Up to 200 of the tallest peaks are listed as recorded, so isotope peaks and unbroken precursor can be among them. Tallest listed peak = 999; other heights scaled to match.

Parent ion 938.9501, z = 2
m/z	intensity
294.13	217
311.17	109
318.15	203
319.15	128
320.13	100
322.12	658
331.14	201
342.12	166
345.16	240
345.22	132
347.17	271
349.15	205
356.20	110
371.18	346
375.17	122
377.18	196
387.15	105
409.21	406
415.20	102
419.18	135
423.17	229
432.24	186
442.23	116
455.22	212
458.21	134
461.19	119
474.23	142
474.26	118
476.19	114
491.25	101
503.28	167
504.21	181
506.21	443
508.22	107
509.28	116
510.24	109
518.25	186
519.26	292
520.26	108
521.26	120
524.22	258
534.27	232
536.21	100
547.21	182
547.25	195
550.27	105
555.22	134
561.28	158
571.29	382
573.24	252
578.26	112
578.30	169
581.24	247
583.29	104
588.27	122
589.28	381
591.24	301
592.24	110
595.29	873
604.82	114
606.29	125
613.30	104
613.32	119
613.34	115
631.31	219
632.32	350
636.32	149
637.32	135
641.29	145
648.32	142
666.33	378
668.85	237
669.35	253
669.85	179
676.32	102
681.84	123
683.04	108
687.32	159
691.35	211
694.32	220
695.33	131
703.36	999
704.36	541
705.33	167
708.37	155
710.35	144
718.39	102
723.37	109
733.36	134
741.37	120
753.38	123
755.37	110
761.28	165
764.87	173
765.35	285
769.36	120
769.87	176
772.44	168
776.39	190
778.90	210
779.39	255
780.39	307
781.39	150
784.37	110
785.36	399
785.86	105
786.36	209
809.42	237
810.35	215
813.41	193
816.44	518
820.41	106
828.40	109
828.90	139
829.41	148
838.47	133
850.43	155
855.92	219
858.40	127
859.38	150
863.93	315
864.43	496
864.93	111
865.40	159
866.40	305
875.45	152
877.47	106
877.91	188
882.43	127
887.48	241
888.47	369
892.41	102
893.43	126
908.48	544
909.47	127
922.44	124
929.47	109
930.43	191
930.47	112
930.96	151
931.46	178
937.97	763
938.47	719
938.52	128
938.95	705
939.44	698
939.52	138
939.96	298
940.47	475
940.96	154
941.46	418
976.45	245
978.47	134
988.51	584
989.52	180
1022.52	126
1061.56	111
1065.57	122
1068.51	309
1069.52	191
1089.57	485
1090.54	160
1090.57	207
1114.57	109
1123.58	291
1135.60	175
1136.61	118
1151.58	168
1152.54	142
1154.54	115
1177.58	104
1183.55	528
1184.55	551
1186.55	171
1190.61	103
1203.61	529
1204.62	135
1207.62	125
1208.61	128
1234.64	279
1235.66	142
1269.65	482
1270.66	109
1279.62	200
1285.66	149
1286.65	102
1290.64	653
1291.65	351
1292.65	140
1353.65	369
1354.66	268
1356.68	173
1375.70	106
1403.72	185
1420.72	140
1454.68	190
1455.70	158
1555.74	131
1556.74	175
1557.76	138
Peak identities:
409.21	y3 +DFK
595.29	y4 +W
708.37	y5 +I
809.42	y6 +T
1068.51	y9 +GAM
1183.55	y10 +D
1353.65	y12 +GI
1454.68	y13 +T
1555.74	y14 +T
865.40	y15++ +C(+71.04)
322.12	b2 +FC(+71.04)
423.17	b3 +T
524.22	b4 +T
581.24	b5 +G
694.32	b6 +I
578.26	y4-NH3
691.35	y5-NH3
922.44	y7-H2O
769.36	y14-H2O++
769.87	y14-NH3++
506.21	b4-H2O
676.32	b6-H2O
294.13	a2
666.33	a6
930.43	prec-NH3++
695.33	b6 13C
1069.52	y9 13C
1184.55	y10 13C
1354.66	y12 13C
1556.74	y14 13C
Rank 1: FC(+71.04)TTGIDGAMTIWDFK
Estimated confidence: 90%
PTMs: propionamide on C2 | Molecular formula: C85H125N19O25S2 | Monoisotopic mass: 1875.8535 Da | Share of listed intensity explained: 19% | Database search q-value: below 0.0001 | Protein: Actin-related protein 2/3 complex subunit 1A (ARPC1A, Q92747) | Order not fixed by the main ion series: G8-M10, D14-K16
Probable co-eluting peptide: DPELWGSVLLESNPYR [z=2] - b4 455.22, b5 641.29, y6 765.35, y11 1234.64, y12 1420.72

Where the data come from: Sample from Homo sapiens. Conditions of this sample: material: cerebral cortex; clinical group: Alzheimer disease; extract: sarkosyl-insoluble fraction. The peptides result from digestion with trypsin. Acquisition was done on timsTOF Pro.